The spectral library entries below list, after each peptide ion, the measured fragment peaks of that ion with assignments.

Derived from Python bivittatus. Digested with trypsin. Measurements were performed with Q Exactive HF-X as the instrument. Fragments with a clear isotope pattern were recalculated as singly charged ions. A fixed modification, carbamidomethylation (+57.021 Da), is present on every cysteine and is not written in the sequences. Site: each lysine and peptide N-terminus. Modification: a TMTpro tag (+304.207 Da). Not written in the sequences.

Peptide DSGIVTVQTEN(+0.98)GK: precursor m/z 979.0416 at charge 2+
(174.153, 117)
(179.170, 337)
(230.170, 738)
(233.180, 1497)
(251.204, 101)
(305.214, 786) "whole tag"
(322.241, 115)
(323.225, 140)
(388.288, 311)
(420.241, 1998) "b1"
(451.320, 1088) "y1"
(507.273, 493) "b2"
(507.338, 111)
(508.341, 4192) "y2"
(538.352, 327)
(564.295, 1162) "b3"
(623.368, 1143) "y3"
(649.384, 1186) "a4"
(651.436, 189)
(677.379, 2805) "b4"
(734.400, 103) "y4-18"
(748.453, 263) "a5"
(752.411, 749) "y4"
(776.447, 2675) "b5"
(791.458, 163)
(803.355, 132)
(820.381, 136)
(821.541, 278)
(833.469, 134)
(853.458, 1455) "y5"
(859.484, 964) "b6-18"
(877.495, 1532) "b6"
(919.448, 123)
(932.536, 131)
(936.568, 371)
(948.570, 217) "a7"
(957.550, 167)
(958.553, 1044) "b7-18"
(962.551, 197)
(963.506, 361) "y6-18"
(964.491, 653) "y6-17"
(976.563, 1126) "b7"
(981.517, 1387) "y6"
(993.590, 134)
(1020.497, 288)
(1025.516, 112)
(1076.624, 110) "a8"
(1080.585, 900) "y7"
(1104.621, 953) "b8"
(1119.563, 152)
(1163.621, 222) "y8-18"
(1181.633, 1693) "y8"
(1187.654, 120) "b9-18"
(1205.670, 271) "b9"
(1262.691, 109) "y9-18"
(1280.701, 1071) "y9"
(1288.600, 238)
(1293.621, 107)
(1316.703, 125) "b10-18"
(1334.711, 328) "b10"
(1376.702, 255)
(1381.719, 109)
(1393.785, 127) "y10"
(1431.722, 151) "b11-18"
(1449.739, 975) "b11"
(1450.723, 342)
(1506.764, 172) "b12"
(1519.821, 128) "y12-18"
(1524.772, 134)
(1537.840, 640) "y12"
(1563.767, 116)
(1634.808, 245)
(1652.866, 231)
(1724.898, 529)
(1727.907, 198)
(1759.906, 103)
(1777.921, 963)
(1782.943, 212)
(1795.938, 4815)
(1800.955, 1931)
(1823.935, 134)
(1913.047, 215)
(1939.059, 1142)
(1957.071, 10000) "precursor"
Confidence: confident, 99%